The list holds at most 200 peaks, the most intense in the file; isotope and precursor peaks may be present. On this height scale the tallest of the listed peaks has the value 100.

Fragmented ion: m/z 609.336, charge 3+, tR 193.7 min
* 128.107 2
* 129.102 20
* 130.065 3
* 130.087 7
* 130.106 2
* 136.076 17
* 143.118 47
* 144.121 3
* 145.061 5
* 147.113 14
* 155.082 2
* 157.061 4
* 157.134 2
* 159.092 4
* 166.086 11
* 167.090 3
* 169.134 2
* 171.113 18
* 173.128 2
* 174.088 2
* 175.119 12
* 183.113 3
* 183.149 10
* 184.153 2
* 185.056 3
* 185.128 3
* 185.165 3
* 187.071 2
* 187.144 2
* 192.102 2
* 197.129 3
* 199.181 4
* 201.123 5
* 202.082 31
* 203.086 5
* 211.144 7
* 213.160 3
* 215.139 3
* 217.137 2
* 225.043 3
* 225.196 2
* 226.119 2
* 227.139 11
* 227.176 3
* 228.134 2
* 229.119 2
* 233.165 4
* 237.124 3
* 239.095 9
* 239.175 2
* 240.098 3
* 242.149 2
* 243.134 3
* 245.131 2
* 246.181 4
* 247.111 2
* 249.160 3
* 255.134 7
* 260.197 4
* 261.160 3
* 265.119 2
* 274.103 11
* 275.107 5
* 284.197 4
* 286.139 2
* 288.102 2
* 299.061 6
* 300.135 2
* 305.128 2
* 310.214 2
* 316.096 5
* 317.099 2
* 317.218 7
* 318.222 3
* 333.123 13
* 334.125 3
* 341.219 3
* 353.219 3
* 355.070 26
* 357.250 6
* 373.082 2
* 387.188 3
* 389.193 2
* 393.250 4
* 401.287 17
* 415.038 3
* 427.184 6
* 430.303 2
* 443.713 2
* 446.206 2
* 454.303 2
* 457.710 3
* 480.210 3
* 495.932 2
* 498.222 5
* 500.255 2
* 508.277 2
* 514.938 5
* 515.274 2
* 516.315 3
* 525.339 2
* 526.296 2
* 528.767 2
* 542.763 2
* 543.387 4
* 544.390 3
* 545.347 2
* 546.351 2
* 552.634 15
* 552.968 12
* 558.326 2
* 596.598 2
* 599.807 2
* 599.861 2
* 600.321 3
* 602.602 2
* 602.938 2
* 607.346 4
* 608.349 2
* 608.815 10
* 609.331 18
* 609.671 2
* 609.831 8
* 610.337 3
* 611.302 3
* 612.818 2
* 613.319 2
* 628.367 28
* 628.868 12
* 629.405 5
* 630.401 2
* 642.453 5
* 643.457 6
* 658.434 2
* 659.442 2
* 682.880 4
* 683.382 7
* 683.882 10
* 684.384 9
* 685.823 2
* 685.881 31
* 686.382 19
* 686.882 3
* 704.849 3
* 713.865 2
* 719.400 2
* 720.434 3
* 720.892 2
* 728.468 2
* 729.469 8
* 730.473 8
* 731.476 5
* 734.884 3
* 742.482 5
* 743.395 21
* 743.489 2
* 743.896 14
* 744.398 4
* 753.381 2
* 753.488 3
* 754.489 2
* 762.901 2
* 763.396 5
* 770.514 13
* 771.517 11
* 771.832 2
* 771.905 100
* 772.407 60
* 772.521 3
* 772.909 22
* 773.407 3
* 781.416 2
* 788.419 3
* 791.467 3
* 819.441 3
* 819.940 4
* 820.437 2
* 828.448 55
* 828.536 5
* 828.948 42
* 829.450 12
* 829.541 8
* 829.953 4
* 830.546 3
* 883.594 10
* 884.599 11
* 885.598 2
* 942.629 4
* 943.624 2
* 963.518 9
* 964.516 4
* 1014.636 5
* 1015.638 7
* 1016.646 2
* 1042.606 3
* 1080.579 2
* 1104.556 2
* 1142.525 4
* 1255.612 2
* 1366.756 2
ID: GIIGN[Deamidated]DGRHYILDLLR 0.99
Modified residues: deamidation on N5; Chemical formula: C81H132N24O24; Share of listed intensity explained: 49%; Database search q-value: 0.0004; Protein: Protein clueless (clu, A1ZAB5); Protein positions: 642-657; Neutral mass: 1824.986 Da; Order taken from the database: G1-I2, H9-Y10
Matched peaks: y1 = 175.119 | y3 = 401.287 | y4 = 516.315 | y5 = 629.405 | y6 = 742.482 | y8 = 1042.606 | y9++ = 599.861 | y10++ = 628.367 | y11++ = 685.881 | y12++ = 743.395 | y13++ = 771.905 | y13+++ = 514.938 | y14++ = 828.448 | y14+++ = 552.634 | b2 = 171.113 | b3 = 284.197 | b4 = 341.219 | b10++ = 542.763 | y12-NH3++ = 734.884 | y13-H2O++ = 762.901 | y13-NH3++ = 763.396 | y14-H2O++ = 819.441 | y14-NH3++ = 819.940 | b13-NH3++ = 704.849 | a2 = 143.118 | internal II-CO = 199.181 | internal LD-CO = 201.123 | internal II = 227.176 | internal LD = 229.119 | internal IGN[Deamidated] = 286.139 | imm(Y) = 136.076 | a2 isotope = 144.121 | y13+++ isotope = 515.274 | y14+++ isotope = 552.968 | y10++ isotope = 628.868 | y11++ isotope = 686.382 | y11++ 2nd isotope = 686.882 | y6 isotope = 743.489 | y12++ isotope = 743.896 | y12++ 2nd isotope = 744.398 | y13++ isotope = 772.407 | y13++ 2nd isotope = 772.909 | y13++ 3rd isotope = 773.407 | y14-NH3++ isotope = 820.437 | y14++ isotope = 828.948 | y14++ 2nd isotope = 829.450 | y14++ 3rd isotope = 829.953

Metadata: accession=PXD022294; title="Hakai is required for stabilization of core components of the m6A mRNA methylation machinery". The sample was sourced from Drosophila melanogaster. Sample details: strain: S2R+; material: cells; genotype: control knockdown (lacZ dsRNA). The digesting enzyme was trypsin. The instrument was Q Exactive Plus, and the fragmentation method was HCD.